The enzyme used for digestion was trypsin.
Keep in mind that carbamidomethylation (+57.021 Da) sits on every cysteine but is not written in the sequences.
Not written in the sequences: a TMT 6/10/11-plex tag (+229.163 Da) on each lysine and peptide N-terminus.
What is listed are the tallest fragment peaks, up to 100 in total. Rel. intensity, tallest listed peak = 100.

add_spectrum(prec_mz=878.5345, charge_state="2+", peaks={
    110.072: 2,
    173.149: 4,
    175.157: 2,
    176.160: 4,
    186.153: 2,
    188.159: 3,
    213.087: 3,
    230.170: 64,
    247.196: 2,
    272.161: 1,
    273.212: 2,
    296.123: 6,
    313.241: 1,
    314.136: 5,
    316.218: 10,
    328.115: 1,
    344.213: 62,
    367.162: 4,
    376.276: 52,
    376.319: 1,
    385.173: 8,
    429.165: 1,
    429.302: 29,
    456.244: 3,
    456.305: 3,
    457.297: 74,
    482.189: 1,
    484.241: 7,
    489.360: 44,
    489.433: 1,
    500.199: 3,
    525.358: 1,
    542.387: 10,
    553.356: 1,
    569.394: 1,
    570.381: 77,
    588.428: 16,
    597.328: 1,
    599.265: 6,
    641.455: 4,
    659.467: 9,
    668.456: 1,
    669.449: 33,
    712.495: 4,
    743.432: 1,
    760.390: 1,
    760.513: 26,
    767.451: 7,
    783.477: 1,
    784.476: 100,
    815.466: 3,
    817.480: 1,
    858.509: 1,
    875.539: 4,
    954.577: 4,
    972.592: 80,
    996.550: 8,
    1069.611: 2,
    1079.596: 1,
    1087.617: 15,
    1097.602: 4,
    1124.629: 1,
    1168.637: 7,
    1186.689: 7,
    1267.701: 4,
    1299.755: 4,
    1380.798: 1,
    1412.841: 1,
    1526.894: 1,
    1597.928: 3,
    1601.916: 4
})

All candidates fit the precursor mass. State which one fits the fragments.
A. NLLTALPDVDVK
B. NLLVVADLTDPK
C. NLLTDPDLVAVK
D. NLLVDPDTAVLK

It is D, NLLVDPDTAVLK. Per candidate, the matched b and y ions number 8 for A, 11 for B, 8 for C and 19 for D.

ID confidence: 99%
Assignments: 784.476 b5 | 972.592 y7 | 570.381 b3 | 457.297 b2 | 230.170 whole tag | 344.213 b1 | 376.276 y1 | 489.360 y2 | 669.449 b4 | 429.302 a2 | 760.513 y5 | 588.428 y3 | 1087.617 y8 | 542.387 a3 | 316.218 a1 | 659.467 y4 | 996.550 b7 | 385.173 int PDTA | 767.451 b5-NH3 | 484.241 int PDTAV | 1168.637 b9 | 1186.689 y9 | 296.123 int PDT-H2O | 314.136 int PDT | 954.577 y7-H2O | 641.455 y4-H2O | 875.539 y6 | 1267.701 b10 | 1097.602 b8 | 213.087 int DP | 1069.611 y8-H2O | 429.165 int DPDT | 1380.798 b11 | 597.328 int PDTAVL | 272.161 int TAV | 1079.596 b8-H2O | 553.356 b3-NH3 | 328.115 int DPD | 858.509 y6-NH3